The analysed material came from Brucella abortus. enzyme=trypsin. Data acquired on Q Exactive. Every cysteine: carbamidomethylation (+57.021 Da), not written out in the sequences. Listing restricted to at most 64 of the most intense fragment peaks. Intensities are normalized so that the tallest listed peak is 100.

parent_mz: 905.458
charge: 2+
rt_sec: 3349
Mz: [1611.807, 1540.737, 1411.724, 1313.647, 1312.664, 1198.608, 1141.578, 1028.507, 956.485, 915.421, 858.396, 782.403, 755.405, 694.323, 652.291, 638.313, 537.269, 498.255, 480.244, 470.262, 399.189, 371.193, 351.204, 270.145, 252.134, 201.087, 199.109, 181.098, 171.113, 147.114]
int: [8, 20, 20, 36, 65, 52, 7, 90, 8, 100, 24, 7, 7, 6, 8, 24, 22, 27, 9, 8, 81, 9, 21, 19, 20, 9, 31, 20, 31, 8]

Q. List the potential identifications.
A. PTAEVNGIIGGYTGEGFK (almost certain)

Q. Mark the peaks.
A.
| m/z | ion |
|---|---|
| 147.114 | y1 |
| 171.113 | a2 |
| 181.098 | b2-H2O |
| 199.109 | b2 |
| 201.087 | AE internal |
| 252.134 | b3-H2O |
| 270.145 | b3 |
| 351.204 | y3 |
| 371.193 | a4 |
| 399.189 | b4 |
| 470.262 | a5 |
| 480.244 | y4 |
| 498.255 | b5 |
| 537.269 | y5 |
| 638.313 | y6 |
| 652.291 | b7-NH3 |
| 782.403 | b8 |
| 858.396 | y8 |
| 915.421 | y9 |
| 1028.507 | y10 |
| 1141.578 | y11 |
| 1198.608 | y12 |
| 1312.664 | y13 |
| 1313.647 | b14-NH3 |
| 1411.724 | y14 |
| 1540.737 | y15 |
| 1611.807 | y16 |

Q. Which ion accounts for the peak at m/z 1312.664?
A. The identity of the m/z 1312.664 peak is y13: the last 13 residues (NGIIGGYTGEGFK), charge 1+.

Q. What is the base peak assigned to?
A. m/z 915.421 is identified as y9, representing the last 9 residues (GGYTGEGFK), charge 1+.